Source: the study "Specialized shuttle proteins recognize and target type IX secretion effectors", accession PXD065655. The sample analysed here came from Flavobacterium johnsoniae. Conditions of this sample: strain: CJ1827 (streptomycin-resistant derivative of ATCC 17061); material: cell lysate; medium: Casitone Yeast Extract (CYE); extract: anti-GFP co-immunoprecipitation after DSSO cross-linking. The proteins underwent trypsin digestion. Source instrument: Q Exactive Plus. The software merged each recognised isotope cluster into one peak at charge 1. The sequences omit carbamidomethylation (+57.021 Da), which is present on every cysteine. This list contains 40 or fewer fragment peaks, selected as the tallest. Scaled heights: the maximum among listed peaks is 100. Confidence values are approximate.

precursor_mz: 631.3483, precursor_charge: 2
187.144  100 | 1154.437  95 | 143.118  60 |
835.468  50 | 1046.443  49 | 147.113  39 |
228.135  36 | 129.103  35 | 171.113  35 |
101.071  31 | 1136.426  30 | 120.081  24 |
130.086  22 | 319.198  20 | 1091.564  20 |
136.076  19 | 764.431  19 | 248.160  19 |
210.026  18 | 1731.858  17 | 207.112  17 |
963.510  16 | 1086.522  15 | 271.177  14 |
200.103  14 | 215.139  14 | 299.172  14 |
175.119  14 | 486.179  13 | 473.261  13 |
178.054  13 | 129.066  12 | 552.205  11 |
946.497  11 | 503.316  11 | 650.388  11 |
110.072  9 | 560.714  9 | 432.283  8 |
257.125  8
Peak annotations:
mz,ion
101.071,Imm-Q
120.081,Imm-F
129.066,internal AG
129.103,y1-H2O
130.086,y1-NH3
143.118,a2
147.113,y1
171.113,b2
200.103,internal AQ
228.135,b3
248.160,y2
257.125,internal GAQ
271.177,a4
299.172,b4
319.198,y3
432.283,y4
473.261,y9-H2O(2+)
503.316,y5
650.388,y6
764.431,y7
835.468,y8
946.497,y9-NH3
Match: VAGAQANFALATK
Certainty: 99%
Modifications: none | Chemical formula: C56H92N16O17 | Monoisotopic mass: 1260.6826 Da | Precursor error: -0.5 ppm | Explained intensity: 51% | Backbone bonds with an ion: 11 of 12 | Source protein: Tetratricopeptide repeat-containing protein (SAMN05444388_1117, A0A1M5T6F1) | Species: Flavobacterium johnsoniae | Termini: one end was not made by the enzyme | Residues the ladder does not order: V1-A2